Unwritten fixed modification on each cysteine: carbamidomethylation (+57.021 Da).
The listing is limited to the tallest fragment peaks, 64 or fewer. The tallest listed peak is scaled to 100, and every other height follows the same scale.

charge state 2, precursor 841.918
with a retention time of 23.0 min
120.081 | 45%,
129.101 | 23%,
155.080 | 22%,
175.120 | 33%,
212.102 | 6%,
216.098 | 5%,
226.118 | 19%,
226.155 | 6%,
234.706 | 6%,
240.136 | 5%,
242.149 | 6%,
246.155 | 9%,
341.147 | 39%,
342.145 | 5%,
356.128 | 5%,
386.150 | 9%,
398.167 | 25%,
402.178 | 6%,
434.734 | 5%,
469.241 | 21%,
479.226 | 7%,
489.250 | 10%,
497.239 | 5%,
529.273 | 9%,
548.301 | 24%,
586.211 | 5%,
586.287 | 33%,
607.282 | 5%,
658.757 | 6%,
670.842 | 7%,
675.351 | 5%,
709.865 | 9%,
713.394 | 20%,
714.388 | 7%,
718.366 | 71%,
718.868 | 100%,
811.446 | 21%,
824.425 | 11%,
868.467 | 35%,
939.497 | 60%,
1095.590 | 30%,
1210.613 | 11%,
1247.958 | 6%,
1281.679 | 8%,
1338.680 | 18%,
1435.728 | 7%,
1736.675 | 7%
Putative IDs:
* [+43.0058]-GFPGADGVAGPKGPAGER: almost certain, 99%
Mods: carbamylation on the N-terminus
Theoretical neutral mass: 1681.8172 Da
Bonds covered: 12 of 17
Species: Homo sapiens
Precursor neutral mass: 1681.821 Da
Residues whose order the peaks leave open: G1-F2, G7-V8, P14-E17
Fragment matches: [(120.081, "imm(F)"), (155.080, "internal-PG"), (175.120, "y1"), (226.118, "internal-PGA"), (226.155, "internal-PK"), (341.147, "internal-PGAD"), (398.167, "internal-PGADG"), (402.178, "b4"), (434.734, "y9++"), (497.239, "internal-PGADGV"), (529.273, "y5"), (548.301, "y12++"), (586.287, "y6"), (709.865, "y16-NH3++"), (714.388, "y7"), (718.366, "y16++"), (718.868, "y16++ isotope"), (811.446, "y8"), (868.467, "y9"), (939.497, "y10"), (1095.590, "y12"), (1210.613, "y13"), (1281.679, "y14"), (1338.680, "y15"), (1435.728, "y16")]

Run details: The specimen is from Homo sapiens. The sample: material: lung tissue; clinical group: lung squamous cell carcinoma tumor; method: label-free LC-MS/MS, Q Exactive, basic reversed-phase fractionation; fraction: bRPLC fraction 09. The digesting enzyme was trypsin. How were the ions fragmented? By HCD.